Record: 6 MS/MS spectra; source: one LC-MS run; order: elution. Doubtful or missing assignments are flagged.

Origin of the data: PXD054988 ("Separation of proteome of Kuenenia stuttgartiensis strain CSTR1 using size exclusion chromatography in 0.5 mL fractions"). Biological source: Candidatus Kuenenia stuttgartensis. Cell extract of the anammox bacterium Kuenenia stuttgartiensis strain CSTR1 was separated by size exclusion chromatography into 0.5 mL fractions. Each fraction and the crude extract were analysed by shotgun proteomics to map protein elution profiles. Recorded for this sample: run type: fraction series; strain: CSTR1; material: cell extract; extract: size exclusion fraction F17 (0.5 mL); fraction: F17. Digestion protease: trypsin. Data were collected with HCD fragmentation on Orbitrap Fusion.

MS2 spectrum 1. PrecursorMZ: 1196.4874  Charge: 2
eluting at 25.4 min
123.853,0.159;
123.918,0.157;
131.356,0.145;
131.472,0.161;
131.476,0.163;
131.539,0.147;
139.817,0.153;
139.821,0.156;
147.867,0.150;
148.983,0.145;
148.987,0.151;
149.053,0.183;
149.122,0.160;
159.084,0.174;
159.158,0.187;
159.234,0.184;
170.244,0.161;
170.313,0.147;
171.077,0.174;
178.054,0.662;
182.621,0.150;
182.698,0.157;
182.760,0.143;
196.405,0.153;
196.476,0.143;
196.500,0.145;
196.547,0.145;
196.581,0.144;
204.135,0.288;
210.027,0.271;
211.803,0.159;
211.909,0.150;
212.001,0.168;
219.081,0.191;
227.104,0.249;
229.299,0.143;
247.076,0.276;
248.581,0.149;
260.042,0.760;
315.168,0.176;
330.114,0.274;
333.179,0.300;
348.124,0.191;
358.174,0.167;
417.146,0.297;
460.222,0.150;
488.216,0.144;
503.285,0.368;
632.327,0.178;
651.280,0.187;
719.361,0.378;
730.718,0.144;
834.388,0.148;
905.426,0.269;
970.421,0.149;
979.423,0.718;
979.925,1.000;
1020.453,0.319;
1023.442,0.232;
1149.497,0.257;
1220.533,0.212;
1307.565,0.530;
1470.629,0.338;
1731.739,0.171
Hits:
- DMTSPEGGFYSAEDADSEGIEGK - 0.99
Formula: C99H146N24O43S
Cleavages seen: 16 of 22
Stretches of unproven order: D1-M2, P5-E6, G7-F9, G19-I20, G22-K23
Peak identities:
123.853,0.159 "n/a";
123.918,0.157 "n/a";
131.356,0.145 "n/a";
131.472,0.161 "n/a";
131.476,0.163 "n/a";
131.539,0.147 "n/a";
139.817,0.153 "n/a";
139.821,0.156 "n/a";
147.867,0.150 "n/a";
148.983,0.145 "n/a";
148.987,0.151 "n/a";
149.053,0.183 "n/a";
149.122,0.160 "n/a";
159.084,0.174 "n/a";
159.158,0.187 "n/a";
159.234,0.184 "n/a";
170.244,0.161 "n/a";
170.313,0.147 "n/a";
171.077,0.174 "n/a";
178.054,0.662 "n/a";
182.621,0.150 "n/a";
182.698,0.157 "n/a";
182.760,0.143 "n/a";
196.405,0.153 "n/a";
196.476,0.143 "n/a";
196.500,0.145 "n/a";
196.547,0.145 "n/a";
196.581,0.144 "n/a";
204.135,0.288 "y2";
210.027,0.271 "n/a";
211.803,0.159 "n/a";
211.909,0.150 "n/a";
212.001,0.168 "n/a";
219.081,0.191 "a2";
227.104,0.249 "PE internal";
229.299,0.143 "n/a";
247.076,0.276 "b2";
248.581,0.149 "n/a";
260.042,0.760 "n/a";
315.168,0.176 "y3-H2O";
330.114,0.274 "b3-H2O";
333.179,0.300 "y3";
348.124,0.191 "b3";
358.174,0.167 "n/a";
417.146,0.297 "b4-H2O";
460.222,0.150 "n/a";
488.216,0.144 "PEGGF internal";
503.285,0.368 "y5";
632.327,0.178 "y6";
651.280,0.187 "PEGGFY internal";
719.361,0.378 "y7";
730.718,0.144 "n/a";
834.388,0.148 "y8";
905.426,0.269 "y9";
970.421,0.149 "y19-H2O^2";
979.423,0.718 "y19^2";
979.925,1.000 "y19^2 13C";
1020.453,0.319 "y10";
1023.442,0.232 "n/a";
1149.497,0.257 "y11";
1220.533,0.212 "y12";
1307.565,0.530 "y13";
1470.629,0.338 "y14";
1731.739,0.171 "y17"

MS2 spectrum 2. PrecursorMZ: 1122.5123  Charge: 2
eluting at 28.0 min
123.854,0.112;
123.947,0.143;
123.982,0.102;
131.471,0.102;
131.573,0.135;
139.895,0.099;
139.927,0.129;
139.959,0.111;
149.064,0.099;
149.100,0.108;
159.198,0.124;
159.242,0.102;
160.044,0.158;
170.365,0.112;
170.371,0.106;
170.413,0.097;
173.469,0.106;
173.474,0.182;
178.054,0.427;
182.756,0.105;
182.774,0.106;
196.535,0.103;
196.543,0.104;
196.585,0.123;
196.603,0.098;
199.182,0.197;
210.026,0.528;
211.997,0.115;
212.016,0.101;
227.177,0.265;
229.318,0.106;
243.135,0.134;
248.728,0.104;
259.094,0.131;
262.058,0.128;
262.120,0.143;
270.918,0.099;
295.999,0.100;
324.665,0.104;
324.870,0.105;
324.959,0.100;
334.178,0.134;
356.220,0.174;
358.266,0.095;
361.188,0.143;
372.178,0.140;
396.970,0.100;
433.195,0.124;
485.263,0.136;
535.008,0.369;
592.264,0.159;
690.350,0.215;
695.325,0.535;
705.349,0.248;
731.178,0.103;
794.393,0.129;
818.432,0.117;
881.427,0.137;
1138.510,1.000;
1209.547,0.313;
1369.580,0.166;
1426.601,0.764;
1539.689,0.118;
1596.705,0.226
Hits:
- ILEEYGIGC[+57.0215]APC[+57.0215]SVGSC[+57.0215]LMK - 0.99
Formula: C94H154N24O31S4
Cleavages seen: 12 of 19
Protein match: Hemerythrin HHE cation binding domain protein (KsCSTR_40340, Q1Q7N9)
Protein positions: 22-41
Species: Kuenenia stuttgartiensis
Stretches of unproven order: P11-C12, G15-K20
Peak identities:
123.854,0.112 "n/a";
123.947,0.143 "n/a";
123.982,0.102 "n/a";
131.471,0.102 "n/a";
131.573,0.135 "n/a";
139.895,0.099 "n/a";
139.927,0.129 "n/a";
139.959,0.111 "n/a";
149.064,0.099 "n/a";
149.100,0.108 "n/a";
159.198,0.124 "n/a";
159.242,0.102 "n/a";
160.044,0.158 "n/a";
170.365,0.112 "n/a";
170.371,0.106 "n/a";
170.413,0.097 "n/a";
173.469,0.106 "n/a";
173.474,0.182 "n/a";
178.054,0.427 "n/a";
182.756,0.105 "n/a";
182.774,0.106 "n/a";
196.535,0.103 "n/a";
196.543,0.104 "n/a";
196.585,0.123 "n/a";
196.603,0.098 "n/a";
199.182,0.197 "a2";
210.026,0.528 "n/a";
211.997,0.115 "n/a";
212.016,0.101 "n/a";
227.177,0.265 "b2";
229.318,0.106 "n/a";
243.135,0.134 "LE internal";
248.728,0.104 "n/a";
259.094,0.131 "EE internal";
262.058,0.128 "n/a";
262.120,0.143 "n/a";
270.918,0.099 "n/a";
295.999,0.100 "n/a";
324.665,0.104 "n/a";
324.870,0.105 "n/a";
324.959,0.100 "n/a";
334.178,0.134 "YGI internal";
356.220,0.174 "b3";
358.266,0.095 "n/a";
361.188,0.143 "n/a";
372.178,0.140 "LEE internal";
396.970,0.100 "n/a";
433.195,0.124 "n/a";
485.263,0.136 "b4";
535.008,0.369 "n/a";
592.264,0.159 "n/a";
690.350,0.215 "n/a";
695.325,0.535 "y6";
705.349,0.248 "b6";
731.178,0.103 "n/a";
794.393,0.129 "y7";
818.432,0.117 "b7";
881.427,0.137 "y8";
1138.510,1.000 "y10";
1209.547,0.313 "y11";
1369.580,0.166 "y12";
1426.601,0.764 "y13";
1539.689,0.118 "y14";
1596.705,0.226 "y15"

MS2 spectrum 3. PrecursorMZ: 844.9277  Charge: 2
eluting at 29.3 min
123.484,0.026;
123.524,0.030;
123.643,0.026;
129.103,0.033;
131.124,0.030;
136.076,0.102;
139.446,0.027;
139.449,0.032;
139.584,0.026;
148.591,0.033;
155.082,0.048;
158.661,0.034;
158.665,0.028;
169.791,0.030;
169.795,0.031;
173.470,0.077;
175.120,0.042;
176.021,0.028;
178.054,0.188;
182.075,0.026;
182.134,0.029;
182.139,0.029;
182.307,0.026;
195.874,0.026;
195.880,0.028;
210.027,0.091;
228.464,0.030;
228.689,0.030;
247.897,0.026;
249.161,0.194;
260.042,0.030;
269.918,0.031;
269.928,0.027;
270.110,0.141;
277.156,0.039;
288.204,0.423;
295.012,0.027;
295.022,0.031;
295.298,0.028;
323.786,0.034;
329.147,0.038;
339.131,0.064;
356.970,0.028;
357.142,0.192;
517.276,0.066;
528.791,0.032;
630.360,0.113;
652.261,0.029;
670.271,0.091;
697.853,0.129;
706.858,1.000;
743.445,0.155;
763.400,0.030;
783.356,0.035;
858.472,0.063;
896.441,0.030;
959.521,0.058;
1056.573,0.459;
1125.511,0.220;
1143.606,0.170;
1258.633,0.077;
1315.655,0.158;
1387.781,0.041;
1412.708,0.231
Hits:
- YLPGDSPTDIINDIR - 0.99
Formula: C74H117N19O26
Cleavages seen: 13 of 14
Protein match: Putative succinyl-diaminopimelate desuccinylase (dapE, Q1Q1P1)
Protein positions: 273-287
Species: Kuenenia stuttgartiensis
Stretches of unproven order: N12-D13
Peak identities:
123.484,0.026 "n/a";
123.524,0.030 "n/a";
123.643,0.026 "n/a";
129.103,0.033 "n/a";
131.124,0.030 "n/a";
136.076,0.102 "imm. Y";
139.446,0.027 "n/a";
139.449,0.032 "n/a";
139.584,0.026 "n/a";
148.591,0.033 "n/a";
155.082,0.048 "PG internal";
158.661,0.034 "n/a";
158.665,0.028 "n/a";
169.791,0.030 "n/a";
169.795,0.031 "n/a";
173.470,0.077 "n/a";
175.120,0.042 "y1";
176.021,0.028 "n/a";
178.054,0.188 "n/a";
182.075,0.026 "n/a";
182.134,0.029 "n/a";
182.139,0.029 "n/a";
182.307,0.026 "n/a";
195.874,0.026 "n/a";
195.880,0.028 "n/a";
210.027,0.091 "n/a";
228.464,0.030 "n/a";
228.689,0.030 "n/a";
247.897,0.026 "n/a";
249.161,0.194 "a2";
260.042,0.030 "n/a";
269.918,0.031 "n/a";
269.928,0.027 "n/a";
270.110,0.141 "PGD internal";
277.156,0.039 "b2";
288.204,0.423 "y2";
295.012,0.027 "n/a";
295.022,0.031 "n/a";
295.298,0.028 "n/a";
323.786,0.034 "n/a";
329.147,0.038 "n/a";
339.131,0.064 "n/a";
356.970,0.028 "n/a";
357.142,0.192 "PGDS internal";
517.276,0.066 "y4";
528.791,0.032 "y9^2";
630.360,0.113 "y5";
652.261,0.029 "n/a";
670.271,0.091 "n/a";
697.853,0.129 "y13-H2O^2";
706.858,1.000 "y13^2";
743.445,0.155 "y6";
763.400,0.030 "y14^2";
783.356,0.035 "n/a";
858.472,0.063 "y7";
896.441,0.030 "n/a";
959.521,0.058 "y8";
1056.573,0.459 "y9";
1125.511,0.220 "n/a";
1143.606,0.170 "y10";
1258.633,0.077 "y11";
1315.655,0.158 "y12";
1387.781,0.041 "n/a";
1412.708,0.231 "y13"

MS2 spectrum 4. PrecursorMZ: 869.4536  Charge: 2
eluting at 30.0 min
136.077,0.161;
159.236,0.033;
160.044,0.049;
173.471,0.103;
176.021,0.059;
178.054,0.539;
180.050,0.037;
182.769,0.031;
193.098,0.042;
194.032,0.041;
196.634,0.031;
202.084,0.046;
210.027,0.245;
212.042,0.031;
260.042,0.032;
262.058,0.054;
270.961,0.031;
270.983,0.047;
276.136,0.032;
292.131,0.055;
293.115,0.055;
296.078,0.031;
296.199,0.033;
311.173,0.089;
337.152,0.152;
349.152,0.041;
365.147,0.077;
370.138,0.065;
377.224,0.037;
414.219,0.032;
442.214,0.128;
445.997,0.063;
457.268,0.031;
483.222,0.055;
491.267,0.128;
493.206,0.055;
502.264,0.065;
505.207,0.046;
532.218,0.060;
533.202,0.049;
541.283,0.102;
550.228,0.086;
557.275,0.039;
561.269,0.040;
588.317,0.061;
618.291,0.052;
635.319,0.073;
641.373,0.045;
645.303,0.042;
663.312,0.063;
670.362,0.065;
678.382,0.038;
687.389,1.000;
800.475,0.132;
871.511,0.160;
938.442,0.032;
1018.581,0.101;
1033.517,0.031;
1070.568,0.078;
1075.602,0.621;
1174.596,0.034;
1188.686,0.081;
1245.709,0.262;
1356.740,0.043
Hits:
- SGGYQGIGFAIPVNMVK - 0.99
Formula: C79H124N20O22S
Cleavages seen: 11 of 16
Protein match: Probable periplasmic serine endoprotease DegP-like (degP, Q1Q2D9)
Protein positions: 277-293
Species: Kuenenia stuttgartiensis
Stretches of unproven order: S1-G3, P12-V13, M15-K17
Peak identities:
136.077,0.161 "imm. Y";
159.236,0.033 "n/a";
160.044,0.049 "n/a";
173.471,0.103 "n/a";
176.021,0.059 "n/a";
178.054,0.539 "n/a";
180.050,0.037 "n/a";
182.769,0.031 "n/a";
193.098,0.042 "n/a";
194.032,0.041 "n/a";
196.634,0.031 "n/a";
202.084,0.046 "b3";
210.027,0.245 "n/a";
212.042,0.031 "n/a";
260.042,0.032 "n/a";
262.058,0.054 "n/a";
270.961,0.031 "n/a";
270.983,0.047 "n/a";
276.136,0.032 "GFA internal";
292.131,0.055 "YQ internal";
293.115,0.055 "n/a";
296.078,0.031 "n/a";
296.199,0.033 "n/a";
311.173,0.089 "PVN internal";
337.152,0.152 "a4";
349.152,0.041 "GYQ internal";
365.147,0.077 "b4";
370.138,0.065 "n/a";
377.224,0.037 "y3";
414.219,0.032 "n/a";
442.214,0.128 "PVNM internal";
445.997,0.063 "n/a";
457.268,0.031 "n/a";
483.222,0.055 "n/a";
491.267,0.128 "y4";
493.206,0.055 "b5";
502.264,0.065 "n/a";
505.207,0.046 "n/a";
532.218,0.060 "b6-H2O";
533.202,0.049 "b6-NH3";
541.283,0.102 "PVNMV internal";
550.228,0.086 "b6";
557.275,0.039 "n/a";
561.269,0.040 "n/a";
588.317,0.061 "n/a";
618.291,0.052 "n/a";
635.319,0.073 "a7";
641.373,0.045 "n/a";
645.303,0.042 "b7-H2O";
663.312,0.063 "b7";
670.362,0.065 "y6-NH3";
678.382,0.038 "n/a";
687.389,1.000 "y6";
800.475,0.132 "y7";
871.511,0.160 "y8";
938.442,0.032 "b10";
1018.581,0.101 "y9";
1033.517,0.031 "b11-H2O";
1070.568,0.078 "n/a";
1075.602,0.621 "y10";
1174.596,0.034 "n/a";
1188.686,0.081 "y11";
1245.709,0.262 "y12";
1356.740,0.043 "y13-NH3"

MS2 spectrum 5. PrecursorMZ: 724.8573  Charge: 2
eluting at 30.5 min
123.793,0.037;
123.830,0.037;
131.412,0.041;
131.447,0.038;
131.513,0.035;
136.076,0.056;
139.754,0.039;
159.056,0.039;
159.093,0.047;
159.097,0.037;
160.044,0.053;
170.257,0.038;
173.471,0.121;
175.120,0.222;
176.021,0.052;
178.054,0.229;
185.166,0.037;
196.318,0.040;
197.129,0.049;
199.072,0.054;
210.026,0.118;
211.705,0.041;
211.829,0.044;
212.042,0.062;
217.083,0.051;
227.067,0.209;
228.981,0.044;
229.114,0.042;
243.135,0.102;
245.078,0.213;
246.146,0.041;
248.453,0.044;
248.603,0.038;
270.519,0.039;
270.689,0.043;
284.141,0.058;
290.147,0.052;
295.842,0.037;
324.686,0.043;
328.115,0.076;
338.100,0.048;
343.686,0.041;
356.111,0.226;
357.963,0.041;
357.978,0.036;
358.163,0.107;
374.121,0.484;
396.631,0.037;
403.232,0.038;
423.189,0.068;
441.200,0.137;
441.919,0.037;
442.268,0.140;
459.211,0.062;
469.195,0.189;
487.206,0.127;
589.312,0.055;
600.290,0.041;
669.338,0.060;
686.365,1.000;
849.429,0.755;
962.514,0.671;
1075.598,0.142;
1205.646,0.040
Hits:
- EDEILYPWIDR - 0.99
Formula: C67H97N15O21
Cleavages seen: 9 of 10
Protein match: Hemerythrin HHE cation binding domain protein (KsCSTR_40340, Q1Q7N9)
Protein positions: 209-219
Species: Kuenenia stuttgartiensis
Stretches of unproven order: E1-D2
Peak identities:
123.793,0.037 "n/a";
123.830,0.037 "n/a";
131.412,0.041 "n/a";
131.447,0.038 "n/a";
131.513,0.035 "n/a";
136.076,0.056 "imm. Y";
139.754,0.039 "n/a";
159.056,0.039 "n/a";
159.093,0.047 "imm. W";
159.097,0.037 "n/a";
160.044,0.053 "n/a";
170.257,0.038 "n/a";
173.471,0.121 "n/a";
175.120,0.222 "y1";
176.021,0.052 "n/a";
178.054,0.229 "n/a";
185.166,0.037 "n/a";
196.318,0.040 "n/a";
197.129,0.049 "n/a";
199.072,0.054 "n/a";
210.026,0.118 "n/a";
211.705,0.041 "n/a";
211.829,0.044 "n/a";
212.042,0.062 "n/a";
217.083,0.051 "a2";
227.067,0.209 "b2-H2O";
228.981,0.044 "n/a";
229.114,0.042 "n/a";
243.135,0.102 "EI internal";
245.078,0.213 "b2";
246.146,0.041 "n/a";
248.453,0.044 "n/a";
248.603,0.038 "n/a";
270.519,0.039 "n/a";
270.689,0.043 "n/a";
284.141,0.058 "PW internal";
290.147,0.052 "y2";
295.842,0.037 "n/a";
324.686,0.043 "n/a";
328.115,0.076 "n/a";
338.100,0.048 "n/a";
343.686,0.041 "y5^2";
356.111,0.226 "b3-H2O";
357.963,0.041 "n/a";
357.978,0.036 "n/a";
358.163,0.107 "DEI internal";
374.121,0.484 "b3";
396.631,0.037 "n/a";
403.232,0.038 "y3";
423.189,0.068 "n/a";
441.200,0.137 "n/a";
441.919,0.037 "n/a";
442.268,0.140 "n/a";
459.211,0.062 "a4";
469.195,0.189 "b4-H2O";
487.206,0.127 "b4";
589.312,0.055 "y4";
600.290,0.041 "b5";
669.338,0.060 "y5-NH3";
686.365,1.000 "y5";
849.429,0.755 "y6";
962.514,0.671 "y7";
1075.598,0.142 "y8";
1205.646,0.040 "n/a"

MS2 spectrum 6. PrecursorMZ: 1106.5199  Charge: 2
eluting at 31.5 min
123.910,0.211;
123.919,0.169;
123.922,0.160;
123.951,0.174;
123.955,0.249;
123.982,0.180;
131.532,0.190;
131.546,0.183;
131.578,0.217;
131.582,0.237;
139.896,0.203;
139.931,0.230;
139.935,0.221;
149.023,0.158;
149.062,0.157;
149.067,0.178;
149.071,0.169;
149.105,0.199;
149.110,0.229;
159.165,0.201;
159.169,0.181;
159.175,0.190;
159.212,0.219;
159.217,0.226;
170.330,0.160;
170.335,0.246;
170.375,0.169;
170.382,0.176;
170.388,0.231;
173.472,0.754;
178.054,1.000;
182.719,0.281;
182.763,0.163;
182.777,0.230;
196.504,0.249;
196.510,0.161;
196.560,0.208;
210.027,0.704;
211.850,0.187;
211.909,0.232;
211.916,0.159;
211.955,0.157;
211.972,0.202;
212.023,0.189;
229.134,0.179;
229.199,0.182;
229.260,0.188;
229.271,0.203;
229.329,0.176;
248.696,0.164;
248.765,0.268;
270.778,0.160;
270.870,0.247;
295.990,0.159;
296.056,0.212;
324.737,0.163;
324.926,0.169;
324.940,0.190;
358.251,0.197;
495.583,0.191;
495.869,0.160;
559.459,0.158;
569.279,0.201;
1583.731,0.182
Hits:
- IADETVAQTEEEVVEYMQK - 0.60
Peak identities:
123.910,0.211 "n/a";
123.919,0.169 "n/a";
123.922,0.160 "n/a";
123.951,0.174 "n/a";
123.955,0.249 "n/a";
123.982,0.180 "n/a";
131.532,0.190 "n/a";
131.546,0.183 "n/a";
131.578,0.217 "n/a";
131.582,0.237 "n/a";
139.896,0.203 "n/a";
139.931,0.230 "n/a";
139.935,0.221 "n/a";
149.023,0.158 "n/a";
149.062,0.157 "n/a";
149.067,0.178 "n/a";
149.071,0.169 "n/a";
149.105,0.199 "n/a";
149.110,0.229 "n/a";
159.165,0.201 "n/a";
159.169,0.181 "n/a";
159.175,0.190 "n/a";
159.212,0.219 "n/a";
159.217,0.226 "n/a";
170.330,0.160 "n/a";
170.335,0.246 "n/a";
170.375,0.169 "n/a";
170.382,0.176 "n/a";
170.388,0.231 "n/a";
173.472,0.754 "n/a";
178.054,1.000 "n/a";
182.719,0.281 "n/a";
182.763,0.163 "n/a";
182.777,0.230 "n/a";
196.504,0.249 "n/a";
196.510,0.161 "n/a";
196.560,0.208 "n/a";
210.027,0.704 "n/a";
211.850,0.187 "n/a";
211.909,0.232 "n/a";
211.916,0.159 "n/a";
211.955,0.157 "n/a";
211.972,0.202 "n/a";
212.023,0.189 "n/a";
229.134,0.179 "n/a";
229.199,0.182 "n/a";
229.260,0.188 "n/a";
229.271,0.203 "n/a";
229.329,0.176 "n/a";
248.696,0.164 "n/a";
248.765,0.268 "n/a";
270.778,0.160 "n/a";
270.870,0.247 "n/a";
295.990,0.159 "n/a";
296.056,0.212 "n/a";
324.737,0.163 "n/a";
324.926,0.169 "n/a";
324.940,0.190 "n/a";
358.251,0.197 "n/a";
495.583,0.191 "n/a";
495.869,0.160 "n/a";
559.459,0.158 "n/a";
569.279,0.201 "y4";
1583.731,0.182 "y13"